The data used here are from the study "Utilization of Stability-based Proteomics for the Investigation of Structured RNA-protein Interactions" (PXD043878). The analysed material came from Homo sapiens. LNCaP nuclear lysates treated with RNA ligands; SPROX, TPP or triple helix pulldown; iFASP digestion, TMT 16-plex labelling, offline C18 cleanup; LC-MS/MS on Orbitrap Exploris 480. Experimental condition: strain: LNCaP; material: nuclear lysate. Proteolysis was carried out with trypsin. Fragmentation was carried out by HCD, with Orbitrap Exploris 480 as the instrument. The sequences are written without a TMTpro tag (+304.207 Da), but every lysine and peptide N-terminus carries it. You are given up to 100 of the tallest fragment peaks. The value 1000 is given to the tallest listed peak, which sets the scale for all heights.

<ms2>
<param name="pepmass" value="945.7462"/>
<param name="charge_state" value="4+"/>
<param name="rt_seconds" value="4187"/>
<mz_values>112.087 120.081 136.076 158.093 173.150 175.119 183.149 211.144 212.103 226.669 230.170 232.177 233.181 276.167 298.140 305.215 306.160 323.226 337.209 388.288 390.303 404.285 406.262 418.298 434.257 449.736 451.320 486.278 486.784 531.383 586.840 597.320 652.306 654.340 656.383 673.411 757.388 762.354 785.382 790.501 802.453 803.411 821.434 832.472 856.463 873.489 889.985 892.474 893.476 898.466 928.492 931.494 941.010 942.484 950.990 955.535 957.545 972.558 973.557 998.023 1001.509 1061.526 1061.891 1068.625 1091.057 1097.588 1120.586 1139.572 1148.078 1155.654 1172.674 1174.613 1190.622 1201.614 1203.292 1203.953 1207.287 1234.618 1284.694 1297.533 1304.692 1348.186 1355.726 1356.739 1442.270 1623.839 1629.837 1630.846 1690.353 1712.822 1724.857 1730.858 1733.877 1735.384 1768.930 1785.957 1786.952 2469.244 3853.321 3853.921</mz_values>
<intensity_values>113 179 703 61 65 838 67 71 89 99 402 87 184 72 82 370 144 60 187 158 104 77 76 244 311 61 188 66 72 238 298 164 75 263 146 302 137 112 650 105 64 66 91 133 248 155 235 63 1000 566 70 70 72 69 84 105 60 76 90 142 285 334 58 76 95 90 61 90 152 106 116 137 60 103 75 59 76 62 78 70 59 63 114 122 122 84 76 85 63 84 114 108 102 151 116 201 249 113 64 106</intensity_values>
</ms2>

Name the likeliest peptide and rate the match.
EYGMIYLGKDTN[Deamidated]GENIAESLVAEGLATRR (prob. 0.99)

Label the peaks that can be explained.
imm(R-NH3) = 112.087, imm(Y) = 136.076, y1-NH3 = 158.093, y1 = 175.119, cleaved tag = 305.215, y6^2+ = 337.209, a1 = 406.262, b1 = 434.257, y4-NH3 = 486.278, y9^2+ = 486.784, y11^2+ = 586.840, b2 = 597.320, b3 = 654.340, y6-NH3 = 656.383, y6 = 673.411, a4 = 757.388, b4 = 785.382, y7 = 802.453, b9^2+ = 832.472, y8-NH3 = 856.463, y8 = 873.489, b10^2+ = 889.985, y17^2+ = 893.476, b5 = 898.466, y18-NH3^2+ = 942.484, y18^2+ = 950.990, y9-NH3 = 955.535, y9 = 972.558, y9 isotope = 973.557, b12^2+ = 998.023, y19^2+ = 1001.509, b6 = 1061.526, y27^3+ = 1061.891, y10-NH3 = 1068.625, b14^2+ = 1091.057, b15-NH3^2+ = 1139.572, b15^2+ = 1148.078, y11-NH3 = 1155.654, y11 = 1172.674, b7 = 1174.613, y12-NH3 = 1284.694, b19^2+ = 1348.186, y13-NH3 = 1355.726, y13-NH3 isotope = 1356.739, y17-NH3 = 1768.930, y17 = 1785.957, y17 isotope = 1786.952

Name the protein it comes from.
Staphylococcal nuclease domain-containing protein 1 (SND1, Q7KZF4), residues 108 to 136.

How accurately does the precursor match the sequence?
We calculate m/z 945.7497, so the error is -3.7 ppm.